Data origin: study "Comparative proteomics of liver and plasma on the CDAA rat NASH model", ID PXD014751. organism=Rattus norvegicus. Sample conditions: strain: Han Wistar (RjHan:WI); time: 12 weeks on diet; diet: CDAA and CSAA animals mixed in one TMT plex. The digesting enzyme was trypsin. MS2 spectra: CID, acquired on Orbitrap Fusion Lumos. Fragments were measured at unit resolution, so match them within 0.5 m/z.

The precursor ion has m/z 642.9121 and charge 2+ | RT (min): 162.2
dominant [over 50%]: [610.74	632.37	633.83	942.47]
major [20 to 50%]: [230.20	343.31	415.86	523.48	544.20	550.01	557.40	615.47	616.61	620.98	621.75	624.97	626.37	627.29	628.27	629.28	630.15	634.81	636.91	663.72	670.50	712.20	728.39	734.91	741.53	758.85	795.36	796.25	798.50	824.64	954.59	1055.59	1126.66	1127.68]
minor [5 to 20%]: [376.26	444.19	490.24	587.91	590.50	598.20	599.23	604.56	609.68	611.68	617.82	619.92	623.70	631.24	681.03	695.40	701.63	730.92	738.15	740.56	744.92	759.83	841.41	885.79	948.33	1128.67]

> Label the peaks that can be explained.
- 544.20: y_5
- 615.47: y_6 +A
- 728.39: y_7 +I
- 841.41: y_8 +L
- 954.59: y_9 +L
- 444.19: b_2 +(tmt)-TL
- 557.40: b_3 +L
- 670.50: b_4 +I
- 741.53: b_5 +A
- 798.50: b_6 +G
- 633.83: precursor-H2O^2+

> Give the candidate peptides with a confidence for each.
(tmt)-TLLIAGLQAR
Chance of being right: 0.99

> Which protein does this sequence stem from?
Dolichyl-diphosphooligosaccharide--protein glycosyltransferase 48 kDa subunit (Ddost, Q641Y0), residues 226 to 235; the same sequence is also encoded elsewhere (other genes: 1).